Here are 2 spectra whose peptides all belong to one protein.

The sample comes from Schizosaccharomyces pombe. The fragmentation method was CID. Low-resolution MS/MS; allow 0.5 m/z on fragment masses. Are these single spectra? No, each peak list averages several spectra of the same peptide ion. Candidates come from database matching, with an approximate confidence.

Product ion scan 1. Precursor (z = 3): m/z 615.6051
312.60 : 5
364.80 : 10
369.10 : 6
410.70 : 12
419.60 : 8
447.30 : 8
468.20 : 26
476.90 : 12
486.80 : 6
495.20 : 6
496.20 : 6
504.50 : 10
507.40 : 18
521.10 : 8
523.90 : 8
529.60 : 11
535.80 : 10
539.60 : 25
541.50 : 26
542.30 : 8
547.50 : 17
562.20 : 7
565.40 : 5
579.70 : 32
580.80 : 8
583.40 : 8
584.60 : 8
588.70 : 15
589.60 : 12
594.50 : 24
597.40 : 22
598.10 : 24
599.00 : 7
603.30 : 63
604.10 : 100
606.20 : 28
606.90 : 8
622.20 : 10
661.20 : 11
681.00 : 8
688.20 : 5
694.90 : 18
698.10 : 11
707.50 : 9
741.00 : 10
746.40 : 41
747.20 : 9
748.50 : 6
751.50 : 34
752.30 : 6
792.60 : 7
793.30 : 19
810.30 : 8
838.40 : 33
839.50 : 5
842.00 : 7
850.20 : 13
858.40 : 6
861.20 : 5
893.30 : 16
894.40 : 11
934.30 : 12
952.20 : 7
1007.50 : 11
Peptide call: KPDEFEFNSEDC[+57.0215]SLK
Confidence in the match: confident, 99%
Competing matches: none
Ions assigned:
mz,ion
603.30,b10-H2O^2+
746.40,b6
751.50,y6
838.40,y7
793.30,b13^2+
507.40,y4
893.30,b7
850.20,b14^2+ or y14-H2O^2+
476.90,y8^2+
1007.50,b8
894.40,b7 iso1
741.00,b12-H2O^2+
622.20,y5
504.50,b8^2+
419.60,y7^2+
810.30,y13^2+
447.30,b7^2+
839.50,y7 iso1

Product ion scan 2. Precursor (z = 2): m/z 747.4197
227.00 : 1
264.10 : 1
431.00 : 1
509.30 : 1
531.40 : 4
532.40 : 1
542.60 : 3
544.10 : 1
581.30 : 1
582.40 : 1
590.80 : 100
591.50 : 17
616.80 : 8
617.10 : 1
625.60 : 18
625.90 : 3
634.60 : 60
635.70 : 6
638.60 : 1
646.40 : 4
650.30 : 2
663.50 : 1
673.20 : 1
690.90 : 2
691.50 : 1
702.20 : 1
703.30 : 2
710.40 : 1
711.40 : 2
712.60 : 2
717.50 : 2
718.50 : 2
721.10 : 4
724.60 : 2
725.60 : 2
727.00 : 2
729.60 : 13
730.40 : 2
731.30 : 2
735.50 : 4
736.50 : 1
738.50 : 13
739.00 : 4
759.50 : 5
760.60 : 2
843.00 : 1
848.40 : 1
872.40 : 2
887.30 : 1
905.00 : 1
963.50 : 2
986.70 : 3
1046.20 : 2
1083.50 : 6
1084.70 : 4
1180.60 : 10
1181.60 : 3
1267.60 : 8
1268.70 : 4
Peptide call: ILSPPNILDENLR
Confidence in the match: confident, 99%
Competing matches: none
Ions assigned:
mz,ion
590.80,y10^2+
634.60,y11^2+
625.60,y11-H2O^2+
738.50,p-H2O^2+
1180.60,y10
1267.60,y11
1083.50,y9
759.50,y6
646.40,y5
1268.70,y11 iso1
531.40,y4
735.50,b7
1084.70,y9 iso1
986.70,y8
542.60,y9^2+
1181.60,y10 iso1
872.40,y7
690.90,y12^2+
718.50,b7-NH3
760.60,y6 iso1
736.50,b7 iso1
532.40,y4 iso1

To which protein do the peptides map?
E3 ubiquitin-protein ligase ptr1 (ptr1, O13834).